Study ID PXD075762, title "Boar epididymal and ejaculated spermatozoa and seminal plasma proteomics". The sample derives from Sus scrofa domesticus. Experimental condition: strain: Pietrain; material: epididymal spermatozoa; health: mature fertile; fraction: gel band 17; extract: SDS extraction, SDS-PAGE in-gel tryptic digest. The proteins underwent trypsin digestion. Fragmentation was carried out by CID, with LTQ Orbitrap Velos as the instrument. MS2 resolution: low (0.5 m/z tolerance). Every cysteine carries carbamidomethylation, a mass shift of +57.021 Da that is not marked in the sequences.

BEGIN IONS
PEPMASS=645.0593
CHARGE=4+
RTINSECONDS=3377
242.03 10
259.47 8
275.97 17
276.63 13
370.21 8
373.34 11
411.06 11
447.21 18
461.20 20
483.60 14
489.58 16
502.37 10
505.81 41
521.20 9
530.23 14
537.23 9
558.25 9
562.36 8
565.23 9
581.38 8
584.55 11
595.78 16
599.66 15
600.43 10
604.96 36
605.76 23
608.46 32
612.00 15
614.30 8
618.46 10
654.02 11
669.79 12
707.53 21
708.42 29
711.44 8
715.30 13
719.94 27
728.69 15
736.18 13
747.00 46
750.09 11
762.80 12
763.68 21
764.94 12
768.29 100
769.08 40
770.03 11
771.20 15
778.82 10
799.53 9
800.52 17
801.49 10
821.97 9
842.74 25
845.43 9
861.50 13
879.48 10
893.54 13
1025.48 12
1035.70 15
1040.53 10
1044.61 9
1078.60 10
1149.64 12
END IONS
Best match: DCGIM(+15.99)DGKM(+15.99)VTSTDVDIVFSKVK - near certain, 99%
Mods: oxidation on M5 and oxidation on M9 | Elemental formula: C108H181N27O39S3 | Calculated mass: 2576.2172 Da | Organism: Sus scrofa | Neutral mass: 2576.208 Da | Order taken from the database: D1-C2, G3-D6, G7-K8, S12-T13, D14-V15, S20-K23
Peak annotations: 461.20 -> y4, 608.46 -> y5, 707.53 -> y6, 411.06 -> y7(2+), 1149.64 -> y10, 669.79 -> y12(2+), 719.94 -> y13(2+), 768.29 -> y21(3+), 275.97 -> b2, 708.42 -> b6, 893.54 -> b8, 1040.53 -> b9, 821.97 -> b15(2+), 879.48 -> b16(2+), 612.00 -> b11-H2O(2+)